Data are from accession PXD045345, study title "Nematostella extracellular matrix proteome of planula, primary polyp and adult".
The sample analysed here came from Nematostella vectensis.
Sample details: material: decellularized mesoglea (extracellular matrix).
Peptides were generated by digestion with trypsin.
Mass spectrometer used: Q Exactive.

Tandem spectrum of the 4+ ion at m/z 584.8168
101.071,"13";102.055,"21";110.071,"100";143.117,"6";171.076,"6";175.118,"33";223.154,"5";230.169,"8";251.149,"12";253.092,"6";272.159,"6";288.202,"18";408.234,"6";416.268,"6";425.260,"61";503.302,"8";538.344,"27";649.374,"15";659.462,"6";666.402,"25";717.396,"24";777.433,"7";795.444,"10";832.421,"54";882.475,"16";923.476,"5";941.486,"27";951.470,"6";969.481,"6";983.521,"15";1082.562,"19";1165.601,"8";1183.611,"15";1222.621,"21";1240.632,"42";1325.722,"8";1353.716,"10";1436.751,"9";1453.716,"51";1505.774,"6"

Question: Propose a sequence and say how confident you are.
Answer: [+229.1629]-SVSVDDHLTGLTSEQIHLR
Probability correct: 0.99
Alternative assignments: n/a

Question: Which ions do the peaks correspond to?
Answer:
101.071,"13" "imm Q";102.055,"21" "imm E";110.071,"100" "imm H";143.117,"6" "?";171.076,"6" "?";175.118,"33" "y1";223.154,"5" "HL-CO internal";230.169,"8" "intact tag";251.149,"12" "HL internal";253.092,"6" "DH internal";272.159,"6" "LTG internal";288.202,"18" "y2";408.234,"6" "y3-NH3";416.268,"6" "b2";425.260,"61" "y3";503.302,"8" "b3";538.344,"27" "y4";649.374,"15" "y5-NH3";659.462,"6" "?";666.402,"25" "y5";717.396,"24" "b5";777.433,"7" "y6-H2O";795.444,"10" "y6";832.421,"54" "b6";882.475,"16" "y7";923.476,"5" "?";941.486,"27" "a7";951.470,"6" "b7-H2O";969.481,"6" "b7";983.521,"15" "y8";1082.562,"19" "b8";1165.601,"8" "b9-H2O";1183.611,"15" "b9";1222.621,"21" "b10-H2O";1240.632,"42" "b10";1325.722,"8" "a11";1353.716,"10" "b11";1436.751,"9" "b12-H2O";1453.716,"51" "?";1505.774,"6" "?"